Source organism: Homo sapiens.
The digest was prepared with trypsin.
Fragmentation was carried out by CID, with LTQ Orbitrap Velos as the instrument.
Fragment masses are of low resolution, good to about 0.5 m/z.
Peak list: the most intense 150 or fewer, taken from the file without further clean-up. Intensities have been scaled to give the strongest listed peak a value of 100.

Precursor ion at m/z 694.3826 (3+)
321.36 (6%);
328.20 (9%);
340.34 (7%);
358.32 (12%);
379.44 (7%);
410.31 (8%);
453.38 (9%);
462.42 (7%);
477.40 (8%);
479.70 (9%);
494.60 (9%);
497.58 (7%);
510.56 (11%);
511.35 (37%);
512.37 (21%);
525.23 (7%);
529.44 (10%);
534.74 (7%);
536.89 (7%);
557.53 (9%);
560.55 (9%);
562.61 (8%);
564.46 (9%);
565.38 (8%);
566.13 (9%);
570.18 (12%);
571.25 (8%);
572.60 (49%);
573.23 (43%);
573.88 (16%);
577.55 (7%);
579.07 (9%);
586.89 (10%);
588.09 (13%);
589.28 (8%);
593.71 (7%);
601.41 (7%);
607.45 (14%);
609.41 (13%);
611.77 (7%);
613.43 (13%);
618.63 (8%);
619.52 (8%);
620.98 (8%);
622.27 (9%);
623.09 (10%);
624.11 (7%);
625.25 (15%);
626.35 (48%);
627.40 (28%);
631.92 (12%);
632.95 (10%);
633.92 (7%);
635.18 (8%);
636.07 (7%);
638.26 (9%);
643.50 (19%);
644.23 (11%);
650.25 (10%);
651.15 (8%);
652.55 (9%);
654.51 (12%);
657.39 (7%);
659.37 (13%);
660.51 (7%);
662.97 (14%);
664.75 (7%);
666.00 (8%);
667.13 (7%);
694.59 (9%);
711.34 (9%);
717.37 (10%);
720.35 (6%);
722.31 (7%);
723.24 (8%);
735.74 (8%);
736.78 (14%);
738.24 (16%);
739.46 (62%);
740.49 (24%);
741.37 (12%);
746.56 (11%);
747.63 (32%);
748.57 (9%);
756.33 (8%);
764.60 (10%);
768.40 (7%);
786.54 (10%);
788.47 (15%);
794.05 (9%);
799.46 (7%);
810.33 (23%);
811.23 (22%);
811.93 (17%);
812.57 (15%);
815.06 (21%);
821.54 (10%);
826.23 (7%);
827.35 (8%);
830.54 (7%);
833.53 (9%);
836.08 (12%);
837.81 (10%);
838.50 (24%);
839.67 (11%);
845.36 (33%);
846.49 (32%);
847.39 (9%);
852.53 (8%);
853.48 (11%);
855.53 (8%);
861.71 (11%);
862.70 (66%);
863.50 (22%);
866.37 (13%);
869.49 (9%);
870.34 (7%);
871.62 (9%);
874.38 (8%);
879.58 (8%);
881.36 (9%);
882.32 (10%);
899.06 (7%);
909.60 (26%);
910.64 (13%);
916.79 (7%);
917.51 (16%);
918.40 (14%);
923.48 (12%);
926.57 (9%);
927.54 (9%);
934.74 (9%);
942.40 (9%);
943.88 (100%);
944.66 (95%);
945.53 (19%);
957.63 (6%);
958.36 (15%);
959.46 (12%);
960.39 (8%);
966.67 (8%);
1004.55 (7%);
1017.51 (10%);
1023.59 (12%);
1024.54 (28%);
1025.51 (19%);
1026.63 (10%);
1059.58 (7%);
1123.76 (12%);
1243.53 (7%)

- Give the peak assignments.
  - y(4), 511.35
- y(5) +D, 626.35
- y(6) +L, 739.46
- y(7) +V, 838.50
- y(8) +A, 909.60
- y(9) +D, 1024.54
- y(10) +V, 1123.76
- y(14)++, 747.63
- y(15)++ +E, 811.93
- y(16)++ +T, 862.70
- y(17)++ +Y, 943.88
- b(8), 845.36
- b(9) +L, 958.36
- b(10)++ +V, 529.44
- b(11)++ +D, 586.89
- b(12) +A, 1243.53
- b(12)++, 622.27
- y(7)-NH3, 821.54
- b(5)-H2O, 570.18
- b(9)++ or y(13)+++, 479.70
- y(6) isotope, 740.49
- y(7) isotope, 839.67
- y(8) isotope, 910.64
- y(9) isotope, 1025.51

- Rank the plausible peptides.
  {"GHYTEGAELVDAVLDVVR(+6.02)K(+4.03)": "very strong, 99%"}

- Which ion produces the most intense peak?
  What appears at m/z 943.88 is y(17)++, namely the last 17 residues (YTEGAELVDAVLDVVRK), charge 2+.

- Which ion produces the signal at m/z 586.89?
  The ion b(11)++ gives the peak at m/z 586.89; it corresponds to the first 11 residues (GHYTEGAELVD), charge 2+.